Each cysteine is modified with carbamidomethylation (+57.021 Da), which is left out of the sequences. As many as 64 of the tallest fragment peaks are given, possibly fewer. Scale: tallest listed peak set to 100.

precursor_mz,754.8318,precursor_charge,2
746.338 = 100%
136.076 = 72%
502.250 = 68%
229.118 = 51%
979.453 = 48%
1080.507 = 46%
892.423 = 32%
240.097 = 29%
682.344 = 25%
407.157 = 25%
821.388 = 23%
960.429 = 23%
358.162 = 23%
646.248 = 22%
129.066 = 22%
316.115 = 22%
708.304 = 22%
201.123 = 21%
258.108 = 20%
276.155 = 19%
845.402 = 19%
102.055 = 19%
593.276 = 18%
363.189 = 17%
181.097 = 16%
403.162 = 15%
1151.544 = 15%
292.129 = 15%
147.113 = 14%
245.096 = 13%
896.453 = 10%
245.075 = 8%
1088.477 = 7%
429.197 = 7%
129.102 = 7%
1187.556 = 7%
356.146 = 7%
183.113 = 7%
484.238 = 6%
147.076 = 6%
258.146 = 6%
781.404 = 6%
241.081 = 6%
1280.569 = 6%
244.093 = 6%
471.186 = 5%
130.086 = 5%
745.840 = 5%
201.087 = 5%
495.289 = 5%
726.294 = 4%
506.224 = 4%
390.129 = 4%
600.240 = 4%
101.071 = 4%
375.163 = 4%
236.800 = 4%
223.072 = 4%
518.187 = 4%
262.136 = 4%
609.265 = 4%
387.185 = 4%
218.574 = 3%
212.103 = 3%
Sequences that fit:
1) EQYQDVPM[Oxidation]PEEK	high
Theoretical neutral mass: 1507.6501 Da | Measured neutral mass: 1507.649 Da
Identified fragments: 101.07 imm Q, 102.06 a1+, 129.10 y1-H2O+, 130.09 y1-NH3+, 136.08 imm Y, 147.11 y1+, 240.10 b2-H2O+, 241.08 b2-NH3+, 244.09 internal QD, 245.10 internal PM[Oxidation], 258.11 b2+, 258.15 y2-H2O+, 276.16 y2+, 292.13 internal QY, 356.15 internal PEE, 387.19 y3-H2O+, 403.16 b3-H2O+, 407.16 internal YQD, 484.24 y4-H2O+, 502.25 y4+, 506.22 internal YQDV, 646.25 b5-H2O+, 682.34 y6-CH4SO+, 746.34 y6+, 781.40 y7-CH4SO+, 845.40 y7+, 960.43 y8+, 1187.56 y10-CH4SO+
Looks chimeric with: LDEATSALDTESEK (2+, m/z 754.85): 229.12 b2+, 358.16 b3+, 363.19 y3+, 429.20 b4+, 593.28 y5+, 708.30 y6+, 821.39 y7+, 892.42 y8+, 979.45 y9+, 1080.51 y10+, 1151.54 y11+

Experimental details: Derived from Homo sapiens. Sample details: method: Q Exactive, LC-MS/MS. Fragment ions were generated by HCD.